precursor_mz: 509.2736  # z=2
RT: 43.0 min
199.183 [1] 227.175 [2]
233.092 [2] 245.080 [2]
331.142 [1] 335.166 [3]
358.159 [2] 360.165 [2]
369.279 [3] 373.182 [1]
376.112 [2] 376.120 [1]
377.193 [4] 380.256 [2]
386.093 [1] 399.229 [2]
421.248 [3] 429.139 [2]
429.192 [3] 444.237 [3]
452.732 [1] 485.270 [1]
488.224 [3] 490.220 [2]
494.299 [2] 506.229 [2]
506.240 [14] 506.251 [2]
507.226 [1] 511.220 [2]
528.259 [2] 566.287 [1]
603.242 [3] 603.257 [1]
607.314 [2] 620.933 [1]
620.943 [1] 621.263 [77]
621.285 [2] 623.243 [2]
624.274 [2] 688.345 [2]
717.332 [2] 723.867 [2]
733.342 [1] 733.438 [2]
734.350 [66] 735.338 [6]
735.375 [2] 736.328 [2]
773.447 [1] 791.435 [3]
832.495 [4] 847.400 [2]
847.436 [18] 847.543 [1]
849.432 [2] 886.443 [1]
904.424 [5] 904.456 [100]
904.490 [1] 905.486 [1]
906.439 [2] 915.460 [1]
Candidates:
1. IGLIDEMAR (prob. 99%)
Mods: none
Share of listed intensity explained: 73%
Cleavages seen: 6 of 8
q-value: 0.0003
Taxon: Candidatus Lokiarchaeum
Observed mass: 1016.533 Da
Order taken from the database: M7-R9
Fragment matches:
- 904.456: y8
- 621.263: y5
- 734.350: y6
- 847.436: y7
- 506.240: y4
- 377.193: y3
- 488.224: y4-H2O
- 494.299: b5-H2O
- 358.159: int(IDE)
- 227.175: int(LI)
- 199.183: int(LI-CO)
- 452.732: y8(2+)
- 886.443: y8-H2O
- 376.120: int(DEM)
- 603.257: y5-H2O

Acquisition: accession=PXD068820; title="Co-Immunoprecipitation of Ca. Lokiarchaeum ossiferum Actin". The origin of the sample is Candidatus Lokiarchaeum ossiferum. Sample details: material: formaldehyde-crosslinked cell lysate; treatment: anti-Lokiactin antibody pull-down; extract: immunoprecipitation, on-bead digest. Protease used: trypsin. Mass spectrometer used: timsTOF HT.